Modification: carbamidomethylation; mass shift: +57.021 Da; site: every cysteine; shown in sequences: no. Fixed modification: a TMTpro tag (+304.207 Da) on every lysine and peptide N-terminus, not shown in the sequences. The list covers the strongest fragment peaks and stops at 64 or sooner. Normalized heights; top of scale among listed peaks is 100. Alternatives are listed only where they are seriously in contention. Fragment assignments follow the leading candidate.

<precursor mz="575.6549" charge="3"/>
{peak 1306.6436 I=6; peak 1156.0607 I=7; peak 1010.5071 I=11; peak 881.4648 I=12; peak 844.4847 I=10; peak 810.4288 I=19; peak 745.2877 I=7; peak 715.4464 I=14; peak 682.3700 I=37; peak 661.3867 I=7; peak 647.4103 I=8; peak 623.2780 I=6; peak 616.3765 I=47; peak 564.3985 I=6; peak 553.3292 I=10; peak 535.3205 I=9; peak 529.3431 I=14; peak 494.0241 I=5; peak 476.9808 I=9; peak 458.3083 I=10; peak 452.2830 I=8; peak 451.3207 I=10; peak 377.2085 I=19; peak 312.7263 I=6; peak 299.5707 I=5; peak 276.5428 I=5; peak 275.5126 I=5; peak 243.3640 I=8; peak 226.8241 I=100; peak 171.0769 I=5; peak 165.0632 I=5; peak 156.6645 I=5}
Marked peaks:
  458.31 y4
  529.34 y5
  616.38 y6
  715.45 y7
  844.48 y8
  452.28 b1
  553.33 b2
  682.37 b3
  810.43 b5
  881.46 b6
  1010.51 b7
  535.32 b2-H2O
Best match: FTQ[+0.9840]AGAEVSALLGR
Match confidence: very strong
Mods: deamidation on Q3; Monoisotopic mass: 1723.9429 Da; Share of listed intensity explained: 46%; Bonds covered: 9 of 13; Protein's organism: Bdellovibrio bacteriovorus

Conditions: The sample was digested using trypsin. Analysis was carried out on Orbitrap Fusion Lumos.